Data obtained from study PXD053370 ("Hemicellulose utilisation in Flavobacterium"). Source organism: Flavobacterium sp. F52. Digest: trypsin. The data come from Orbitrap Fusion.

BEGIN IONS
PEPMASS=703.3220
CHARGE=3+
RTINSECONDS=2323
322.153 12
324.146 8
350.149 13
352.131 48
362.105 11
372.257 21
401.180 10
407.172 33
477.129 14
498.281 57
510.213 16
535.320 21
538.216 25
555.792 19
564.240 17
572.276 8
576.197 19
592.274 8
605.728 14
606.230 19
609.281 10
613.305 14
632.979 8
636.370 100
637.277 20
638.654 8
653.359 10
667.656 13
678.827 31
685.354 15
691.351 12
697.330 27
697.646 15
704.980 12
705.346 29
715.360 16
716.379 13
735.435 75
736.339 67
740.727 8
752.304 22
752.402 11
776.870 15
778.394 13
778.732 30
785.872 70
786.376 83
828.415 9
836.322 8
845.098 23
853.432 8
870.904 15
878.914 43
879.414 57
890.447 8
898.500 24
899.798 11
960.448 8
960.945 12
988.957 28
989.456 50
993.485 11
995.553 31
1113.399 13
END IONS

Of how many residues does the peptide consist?
Residue count: 17.

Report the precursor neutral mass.
First m/z − 1.00728, then × 3: 2106.944 Da.

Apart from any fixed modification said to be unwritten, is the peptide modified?
Nope.

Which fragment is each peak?
m/z 636.370: y5
m/z 786.376: y13^2 13C
m/z 735.435: y6
m/z 785.872: y13^2
m/z 736.339: y12^2
m/z 879.414: y14^2 13C
m/z 498.281: y8^2
m/z 989.456: y16^2 13C
m/z 352.131: b3
m/z 878.914: y14^2
m/z 407.172: int. GYW
m/z 678.827: y11^2
m/z 995.553: y8
m/z 988.957: y16^2
m/z 538.216: b4
m/z 898.500: y7
m/z 752.304: b6
m/z 535.320: y4
m/z 372.257: y3
m/z 637.277: b5
m/z 555.792: y9^2
m/z 564.240: int. YWVD
m/z 510.213: a4
m/z 697.646: precursor-NH3^3
m/z 776.870: y13-H2O^2
m/z 613.305: y10^2
m/z 477.129: int. DMDD
m/z 1113.399: b9
m/z 350.149: int. YW
m/z 322.153: int. YW-CO
m/z 960.945: y15^2 13C
m/z 609.281: a5
m/z 401.180: int. WVD
m/z 960.448: y15^2

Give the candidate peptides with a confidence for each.
MGYWVDMDDPYVTYKPK
ID confidence: confident

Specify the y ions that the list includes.
y3, y4, y5, y6, y7, y8, y9, y10, y11, y12, y13, y14, y15 and y16.

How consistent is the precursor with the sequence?
m/z (calc) = 703.3216; error = +0.5 ppm.

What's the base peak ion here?
m/z 636.370 is identified as y5, representing the last 5 residues (TYKPK), charge 1+.